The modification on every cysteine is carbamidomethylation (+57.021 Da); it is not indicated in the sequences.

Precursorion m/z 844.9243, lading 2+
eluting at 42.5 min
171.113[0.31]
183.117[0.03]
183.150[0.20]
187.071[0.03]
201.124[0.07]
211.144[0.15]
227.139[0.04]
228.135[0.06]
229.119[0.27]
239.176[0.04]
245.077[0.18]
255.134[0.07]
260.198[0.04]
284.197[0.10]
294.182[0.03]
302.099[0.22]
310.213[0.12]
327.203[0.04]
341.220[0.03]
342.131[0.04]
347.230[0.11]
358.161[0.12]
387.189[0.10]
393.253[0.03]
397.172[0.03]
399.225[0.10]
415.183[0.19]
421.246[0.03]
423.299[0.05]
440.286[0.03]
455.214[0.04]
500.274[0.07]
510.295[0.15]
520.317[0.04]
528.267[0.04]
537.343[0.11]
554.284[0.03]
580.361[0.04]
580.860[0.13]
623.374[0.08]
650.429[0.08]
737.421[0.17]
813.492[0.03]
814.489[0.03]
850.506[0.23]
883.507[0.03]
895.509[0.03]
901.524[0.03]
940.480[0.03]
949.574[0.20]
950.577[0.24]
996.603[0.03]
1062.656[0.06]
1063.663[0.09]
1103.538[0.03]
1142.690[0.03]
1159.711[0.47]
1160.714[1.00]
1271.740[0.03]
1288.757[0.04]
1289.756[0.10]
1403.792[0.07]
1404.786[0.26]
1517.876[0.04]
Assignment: LGVANMYFGFLEEAK
Match confidence: 90%
Modifications: none | Matched intensity: 7% | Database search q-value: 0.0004 | Neutral mass: 1687.834 Da | Stretches of unproven order: L1-G2, V3-A4, N5-M6, F8-K15
Peaks accounted for:
171.113	b2
201.124	y2-NH3
341.220	b4
940.480	y8
1103.538	y9
Probably co-isolated: GIIDEPIVLNIYSIK, charge 2, m/z 843.99; its peaks: y2 260.198, b3 284.197, y3 347.230, b4 399.225, y4 510.295, b5 528.267, y5 623.374, y6 737.421, y7 850.506, y8 949.574, y9 1062.656, y10 1159.711, y11 1288.757

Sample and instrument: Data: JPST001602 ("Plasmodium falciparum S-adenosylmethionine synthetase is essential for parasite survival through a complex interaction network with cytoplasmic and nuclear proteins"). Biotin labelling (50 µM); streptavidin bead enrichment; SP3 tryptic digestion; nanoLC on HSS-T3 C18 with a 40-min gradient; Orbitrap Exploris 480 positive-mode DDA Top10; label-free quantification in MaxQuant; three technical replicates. Sample details: organism: Plasmodium falciparum; strain: NF54; extract: streptavidin pull-down of biotinylated proteins; method: nanoLC-MS/MS Orbitrap Exploris 480 DDA positive mode. For digestion, trypsin was used. Peptides were fragmented with HCD.